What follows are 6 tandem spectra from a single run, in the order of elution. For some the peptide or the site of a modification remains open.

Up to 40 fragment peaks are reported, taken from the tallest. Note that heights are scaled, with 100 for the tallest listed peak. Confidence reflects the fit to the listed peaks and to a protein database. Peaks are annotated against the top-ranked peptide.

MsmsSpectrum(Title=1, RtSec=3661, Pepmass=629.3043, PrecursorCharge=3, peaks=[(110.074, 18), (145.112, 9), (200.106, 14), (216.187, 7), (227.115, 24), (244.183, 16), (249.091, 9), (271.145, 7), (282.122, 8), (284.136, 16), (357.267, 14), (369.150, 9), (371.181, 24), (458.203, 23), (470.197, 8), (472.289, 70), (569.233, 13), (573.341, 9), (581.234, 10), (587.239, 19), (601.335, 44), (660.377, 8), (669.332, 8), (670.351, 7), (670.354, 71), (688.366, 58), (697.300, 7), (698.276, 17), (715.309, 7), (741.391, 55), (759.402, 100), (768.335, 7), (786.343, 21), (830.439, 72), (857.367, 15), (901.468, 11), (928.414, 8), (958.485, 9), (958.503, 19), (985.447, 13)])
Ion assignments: y2 = 227.115, y3 = 284.136, y5 = 458.203, y6 = 587.239, y7 = 715.309, y8 = 786.343, y9 = 857.367, y10 = 928.414, y11 = 985.447, b2 = 357.267, b3 = 472.289, b4 = 601.335, b5 = 688.366, b6 = 759.402, b7 = 830.439, b8 = 901.468, b9 = 958.503, y6-H2O = 569.233, y7-H2O = 697.300, y7-NH3 = 698.276, y8-H2O = 768.335, b5-H2O = 670.354, b6-H2O = 741.391, a4 = 573.341, int(AQ) = 200.106, int(SGH) = 282.122, int(SSGH) = 369.150, intact tag = 145.112
Candidate: (itraq4)-VLDESAAAGAAAQESSGHA
Assignment confidence: 99%

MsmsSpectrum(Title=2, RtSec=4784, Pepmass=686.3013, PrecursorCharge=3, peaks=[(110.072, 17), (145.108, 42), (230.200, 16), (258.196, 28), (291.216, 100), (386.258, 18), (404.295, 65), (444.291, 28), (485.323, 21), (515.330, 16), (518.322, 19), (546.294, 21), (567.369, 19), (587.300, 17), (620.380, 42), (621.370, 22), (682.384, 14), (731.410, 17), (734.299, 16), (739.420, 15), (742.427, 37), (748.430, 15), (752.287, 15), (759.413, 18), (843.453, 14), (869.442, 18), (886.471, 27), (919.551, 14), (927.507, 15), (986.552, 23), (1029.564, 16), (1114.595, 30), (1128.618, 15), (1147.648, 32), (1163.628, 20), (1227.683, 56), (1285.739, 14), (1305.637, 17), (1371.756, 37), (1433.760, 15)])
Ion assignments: y5 = 546.294, y7 = 742.427, y12 = 1305.637, b5 = 752.287, intact tag = 145.108
Candidate: (itraq4)-M(ox)EDDTVFSDDPVATAQR
Assignment confidence: 60%

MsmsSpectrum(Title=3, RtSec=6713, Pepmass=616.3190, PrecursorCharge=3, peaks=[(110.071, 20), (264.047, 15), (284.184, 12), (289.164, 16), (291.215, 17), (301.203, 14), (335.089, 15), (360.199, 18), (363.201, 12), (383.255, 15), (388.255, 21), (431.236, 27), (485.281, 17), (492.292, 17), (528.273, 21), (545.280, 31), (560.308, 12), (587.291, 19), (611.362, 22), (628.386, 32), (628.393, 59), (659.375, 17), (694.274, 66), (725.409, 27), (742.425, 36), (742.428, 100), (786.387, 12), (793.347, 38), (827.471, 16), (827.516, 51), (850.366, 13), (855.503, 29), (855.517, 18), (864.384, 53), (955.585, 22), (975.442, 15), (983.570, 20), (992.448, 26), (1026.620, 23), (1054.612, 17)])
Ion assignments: y3 = 289.164, y4 = 360.199, y5 = 431.236, y6 = 545.280, y7 = 694.274, y8 = 793.347, y9 = 864.384, y10 = 992.448, b4 = 628.393, b5 = 742.428, b6 = 855.517, b7 = 983.570, b7 2+ = 492.292, b8 = 1054.612, b2-NH3 = 383.255, b4-NH3 = 611.362, b5-NH3 = 725.409, b5-NH3 2+ = 363.201, a7 = 955.585, a8 = 1026.620, int(C(mmts)N) = 264.047
Candidate: (itraq4)-RVLDNLQAVC(mmts)NAAGGR
Assignment confidence: 99%

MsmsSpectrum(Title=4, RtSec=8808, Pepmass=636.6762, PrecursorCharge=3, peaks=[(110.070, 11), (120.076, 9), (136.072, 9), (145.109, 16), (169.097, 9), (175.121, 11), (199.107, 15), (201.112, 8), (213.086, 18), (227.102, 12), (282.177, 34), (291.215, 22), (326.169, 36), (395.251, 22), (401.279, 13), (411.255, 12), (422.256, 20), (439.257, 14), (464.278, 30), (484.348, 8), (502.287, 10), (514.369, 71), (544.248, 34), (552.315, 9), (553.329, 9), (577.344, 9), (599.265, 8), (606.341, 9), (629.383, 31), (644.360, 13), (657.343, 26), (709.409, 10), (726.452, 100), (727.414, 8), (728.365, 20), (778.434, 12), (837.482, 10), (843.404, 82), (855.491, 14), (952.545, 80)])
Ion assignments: y1 = 175.121, y4 = 514.369, y6 = 726.452, y7 = 855.491, y8 = 952.545, b2 = 395.251, b3 = 544.248, b4 = 657.343, b5 = 728.365, b6 = 843.404, y7-H2O = 837.482, int(PE-CO) = 199.107, int(PD) = 213.086, int(PE) = 227.102, int(DIP) = 326.169, int(PDLL) = 439.257, imm. H = 110.070, intact tag = 145.109
Candidate: (itraq4)-HLC(mmts)LADIPEPDLLIR
Assignment confidence: 99%

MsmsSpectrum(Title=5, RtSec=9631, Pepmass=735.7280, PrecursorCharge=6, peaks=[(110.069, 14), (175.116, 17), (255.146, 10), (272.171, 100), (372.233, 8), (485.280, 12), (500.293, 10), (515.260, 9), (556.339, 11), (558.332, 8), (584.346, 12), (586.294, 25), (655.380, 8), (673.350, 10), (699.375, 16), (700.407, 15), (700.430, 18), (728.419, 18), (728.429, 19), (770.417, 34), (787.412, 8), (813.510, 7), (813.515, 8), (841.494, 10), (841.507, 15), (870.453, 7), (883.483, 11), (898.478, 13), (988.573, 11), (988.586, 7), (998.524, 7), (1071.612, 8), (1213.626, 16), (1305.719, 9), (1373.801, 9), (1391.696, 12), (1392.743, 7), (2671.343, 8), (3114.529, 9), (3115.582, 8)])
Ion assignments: y1 = 175.116, y2 = 272.171, y4 = 515.260, y5 = 586.294, y6 = 699.375, y8 = 883.483, y9 = 998.524, b4 = 728.429, b5 = 841.507, b6 = 988.586, b9 = 1305.719, b10 = 1392.743, b21 = 2671.343, b25 = 3114.529, y2-NH3 = 255.146, b7-H2O = 1071.612, b22-NH3 2+ = 1391.696, a4 = 700.430, a5 = 813.515, int(PDK(itraq4)) = 485.280, int(DK(itraq4)VA) = 558.332, int(PDK(itraq4)V) = 584.346, int(PDK(itraq4)VAD) = 770.417, imm. H = 110.069
Candidate: (itraq4)-SK(itraq4)SHLFTSESVSEGHPDK(itraq4)VADQISDAILDAILAQDPR
Assignment confidence: 90%

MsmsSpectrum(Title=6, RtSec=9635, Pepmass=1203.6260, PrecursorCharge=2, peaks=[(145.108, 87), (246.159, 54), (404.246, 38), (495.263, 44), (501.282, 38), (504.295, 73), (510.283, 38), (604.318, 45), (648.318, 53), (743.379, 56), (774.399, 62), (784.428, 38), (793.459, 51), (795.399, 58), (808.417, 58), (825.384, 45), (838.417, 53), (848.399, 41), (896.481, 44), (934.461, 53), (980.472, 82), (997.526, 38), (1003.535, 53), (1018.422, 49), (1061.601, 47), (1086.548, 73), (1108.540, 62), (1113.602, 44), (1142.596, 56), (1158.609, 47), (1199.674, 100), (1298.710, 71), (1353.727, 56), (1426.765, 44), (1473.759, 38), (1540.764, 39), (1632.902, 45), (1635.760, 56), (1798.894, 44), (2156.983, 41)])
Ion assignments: y6 = 774.399, y9 = 1086.548, y10 = 1199.674, y11 = 1298.710, y12 = 1426.765, b5 = 648.318, b6 = 795.399, b8 = 980.472, b9 = 1108.540, y8-H2O = 997.526, b7-H2O = 848.399
Candidate: (itraq4)-IMDGSFANQVLAQIHLYGER
Assignment confidence: 90%

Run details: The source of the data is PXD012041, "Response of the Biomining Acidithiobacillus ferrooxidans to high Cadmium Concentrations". Taxonomy: Acidithiobacillus ferrooxidans ATCC 53993. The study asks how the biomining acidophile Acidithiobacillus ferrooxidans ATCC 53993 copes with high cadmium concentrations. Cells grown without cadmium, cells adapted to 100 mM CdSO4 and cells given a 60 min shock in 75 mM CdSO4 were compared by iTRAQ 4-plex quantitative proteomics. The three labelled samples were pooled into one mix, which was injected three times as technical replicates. Conditions of this sample: strain: ATCC 53993; material: cells; itraq mix: control (114), adapted to 100 mM CdSO4 (115), 60 min shock in 75 mM CdSO4 (116). Proteins were subjected to digestion with trypsin. Instrument used: TripleTOF 5600.